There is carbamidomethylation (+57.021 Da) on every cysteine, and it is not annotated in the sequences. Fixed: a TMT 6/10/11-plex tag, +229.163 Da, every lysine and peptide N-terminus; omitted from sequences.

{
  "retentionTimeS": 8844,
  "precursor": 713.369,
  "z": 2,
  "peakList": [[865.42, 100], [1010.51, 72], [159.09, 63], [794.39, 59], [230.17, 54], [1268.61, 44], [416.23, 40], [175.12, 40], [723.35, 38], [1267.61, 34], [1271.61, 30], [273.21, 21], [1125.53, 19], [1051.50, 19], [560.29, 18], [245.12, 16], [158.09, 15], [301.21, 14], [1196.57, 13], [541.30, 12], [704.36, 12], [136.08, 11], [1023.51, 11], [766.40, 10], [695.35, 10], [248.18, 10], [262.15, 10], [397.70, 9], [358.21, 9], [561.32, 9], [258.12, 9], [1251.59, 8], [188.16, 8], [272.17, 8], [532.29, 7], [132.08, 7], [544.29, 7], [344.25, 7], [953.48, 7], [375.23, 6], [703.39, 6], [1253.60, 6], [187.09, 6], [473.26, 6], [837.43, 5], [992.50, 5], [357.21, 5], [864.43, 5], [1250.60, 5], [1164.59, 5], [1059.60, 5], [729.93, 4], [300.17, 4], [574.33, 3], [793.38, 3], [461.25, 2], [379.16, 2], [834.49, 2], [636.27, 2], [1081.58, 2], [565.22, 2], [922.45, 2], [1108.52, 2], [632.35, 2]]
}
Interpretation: ADGSYAAWLSR
ID confidence: confident
PTMs: only the fixed ones
Monoisotopic mass: 1424.7251 Da
Matched intensity: 76%
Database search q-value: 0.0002
Precursor neutral mass: 1424.723 Da
Peak assignments: immonium Y = 136.08, y1-NH3 = 158.09, immonium W = 159.09, y1 = 175.12, intact tag = 230.17, y2-NH3 = 245.12, int AW = 258.12, y2 = 262.15, int WL-CO = 272.17, a1 = 273.21, int WL = 300.17, b1 = 301.21, y3-NH3 = 358.21, y3 = 375.23, int GSYA = 379.16, b2 = 416.23, b3 = 473.26, a4 = 532.29, y4-NH3 = 544.29, b4 = 560.29, y4 = 561.32, y5 = 632.35, a5 = 695.35, y6 = 703.39, parent-H2O^2 = 704.36, b5 = 723.35, a6 = 766.40, b6 = 794.39, a7 = 837.43, b7 = 865.42, y8 = 953.48, y9-H2O = 992.50, y9 = 1010.51, a8 = 1023.51, b8 = 1051.50, y10 = 1125.53, b9 = 1164.59

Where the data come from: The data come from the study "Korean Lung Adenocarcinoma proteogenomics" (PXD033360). This one is from Homo sapiens. The sample: material: lung tissue; clinical group: never-smoker lung adenocarcinoma without EGFR or ALK alteration; extract: tryptic peptides, high-pH reversed-phase fraction, global proteome; fraction: 21. The digest was prepared with trypsin. The mass spectrometer used was Q Exactive, with HCD as the fragmentation method.